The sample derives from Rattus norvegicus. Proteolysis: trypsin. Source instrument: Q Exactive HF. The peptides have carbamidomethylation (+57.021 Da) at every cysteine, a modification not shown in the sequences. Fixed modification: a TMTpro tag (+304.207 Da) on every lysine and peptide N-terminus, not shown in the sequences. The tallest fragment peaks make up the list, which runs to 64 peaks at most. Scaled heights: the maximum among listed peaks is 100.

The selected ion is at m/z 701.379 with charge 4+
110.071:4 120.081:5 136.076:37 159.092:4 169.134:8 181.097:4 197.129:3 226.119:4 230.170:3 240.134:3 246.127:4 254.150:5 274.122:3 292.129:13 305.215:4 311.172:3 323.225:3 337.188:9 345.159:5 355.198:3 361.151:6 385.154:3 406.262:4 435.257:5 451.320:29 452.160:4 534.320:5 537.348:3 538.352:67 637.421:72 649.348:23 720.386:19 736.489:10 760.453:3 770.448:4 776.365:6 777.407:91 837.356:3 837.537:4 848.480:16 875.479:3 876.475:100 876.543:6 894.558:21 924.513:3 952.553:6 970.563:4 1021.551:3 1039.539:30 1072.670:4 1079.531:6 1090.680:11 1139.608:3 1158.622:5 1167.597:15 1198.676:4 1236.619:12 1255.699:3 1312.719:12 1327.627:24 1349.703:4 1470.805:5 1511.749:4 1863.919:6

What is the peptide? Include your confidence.
TQDAGVYQCLASNPVGTVVSK - 0.99

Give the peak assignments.
136.08 [immonium Y], 169.13 [int(PV-CO)], 197.13 [int(PV)], 246.13 [int(CL-CO)], 254.15 [int(PVG)], 274.12 [int(CL)], 292.13 [int(YQ)], 305.22 [intact tag], 311.17 [int(NPV)], 345.16 [int(CLA)], 355.20 [int(PVGT)], 406.26 [b1], 451.32 [y1], 452.16 [int(YQC)], 534.32 [b2], 538.35 [y2], 637.42 [y3], 649.35 [b3], 720.39 [b4], 736.49 [y4], 777.41 [b5], 837.54 [y5], 848.48 [a6], 876.48 [b6], 876.54 [y6-H2O], 894.56 [y6], 1039.54 [b7], 1072.67 [y8-H2O], 1090.68 [y8], 1139.61 [a8], 1167.60 [b8], 1327.63 [b9], 1511.75 [b11]

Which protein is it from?
Contactin-2 (Cntn2, P22063), residues 105 to 125.

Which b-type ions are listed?
b1, b2, b3, b4, b5, b6, b7, b8, b9 and b11.